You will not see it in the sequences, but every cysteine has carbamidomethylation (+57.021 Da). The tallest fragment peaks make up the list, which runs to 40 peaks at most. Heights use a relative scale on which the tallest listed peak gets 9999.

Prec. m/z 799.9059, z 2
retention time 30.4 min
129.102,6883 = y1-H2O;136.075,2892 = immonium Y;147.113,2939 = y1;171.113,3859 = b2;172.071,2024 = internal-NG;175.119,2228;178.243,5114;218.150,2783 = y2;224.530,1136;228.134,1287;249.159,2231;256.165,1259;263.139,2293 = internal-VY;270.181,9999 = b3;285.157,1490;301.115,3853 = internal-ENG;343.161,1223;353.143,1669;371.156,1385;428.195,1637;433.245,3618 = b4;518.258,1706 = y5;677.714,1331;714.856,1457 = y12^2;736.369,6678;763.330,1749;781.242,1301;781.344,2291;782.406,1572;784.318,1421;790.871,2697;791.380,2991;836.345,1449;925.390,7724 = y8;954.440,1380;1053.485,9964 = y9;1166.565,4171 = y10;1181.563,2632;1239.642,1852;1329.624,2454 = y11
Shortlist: {"GLVYIKYDENGEAK": 0.99}
Molecular formula: C72H111N17O24 | Theoretical neutral mass: 1597.7988 Da | Error: -1.0 ppm | Protein: Aspartate--tRNA ligase (aspS, A0A2D3NFK7) | Organism: Prevotella intermedia | Measured neutral mass: 1597.797 Da

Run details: Source species: Prevotella intermedia ATCC 25611 = DSM 20706. Experimental condition: strain: ATCC 25611; medium: brain-heart infusion and tryptic soy broth with hemin, vitamin K and cysteine; time: 24 h growth. Protein digestion was performed with trypsin. Mass spectrometer used: Orbitrap Fusion Lumos.